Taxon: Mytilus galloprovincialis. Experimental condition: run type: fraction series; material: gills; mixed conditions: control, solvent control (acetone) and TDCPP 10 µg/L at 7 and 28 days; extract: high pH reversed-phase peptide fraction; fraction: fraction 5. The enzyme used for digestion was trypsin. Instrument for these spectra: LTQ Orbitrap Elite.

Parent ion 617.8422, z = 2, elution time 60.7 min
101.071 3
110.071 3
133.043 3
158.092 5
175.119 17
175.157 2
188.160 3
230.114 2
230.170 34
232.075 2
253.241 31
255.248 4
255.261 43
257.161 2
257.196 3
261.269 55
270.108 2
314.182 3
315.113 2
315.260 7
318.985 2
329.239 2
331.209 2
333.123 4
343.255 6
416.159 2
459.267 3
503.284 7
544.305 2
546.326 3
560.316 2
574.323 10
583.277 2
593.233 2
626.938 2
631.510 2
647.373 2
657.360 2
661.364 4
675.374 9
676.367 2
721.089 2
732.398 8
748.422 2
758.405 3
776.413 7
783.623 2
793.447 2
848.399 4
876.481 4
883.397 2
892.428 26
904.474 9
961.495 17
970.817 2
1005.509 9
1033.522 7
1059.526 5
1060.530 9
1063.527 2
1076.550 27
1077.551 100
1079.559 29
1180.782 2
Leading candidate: (+229.16)-IC(+57.02)ATTQGVR
Estimated confidence: confident, 99%
Molecular formula: C48[13C]4H92N15[15N]O16S
Share of listed intensity explained: 36%
Bonds covered: 8 of 8
Source protein: Methenyltetrahydrofolate synthase domain-containing protein (MGAL_10B085656, A0A8B6HRA5)
Residues: 121-129
Species: Mytilus galloprovincialis
Annotated peaks: y1 at 175.119, y3 at 331.209, y4 at 459.267, y5 at 560.316, y6 at 661.364, y7 at 732.398, y8 at 892.428, b1 at 343.255, b2 at 503.284, b3 at 574.323, b4 at 675.374, b5 at 776.413, b6 at 904.474, b7 at 961.495, y1-NH3 at 158.092, y2-NH3 at 257.161, y3-NH3 at 314.182, b4-H2O at 657.360, b5-H2O at 758.405, a1 at 315.260, a3 at 546.326, a4 at 647.373, a5 at 748.422, a6 at 876.481, internal C(+57.02)AT-H2O at 315.113, internal C(+57.02)AT at 333.123, Q immonium at 101.071, C(cam) immonium at 133.043, intact tag at 230.170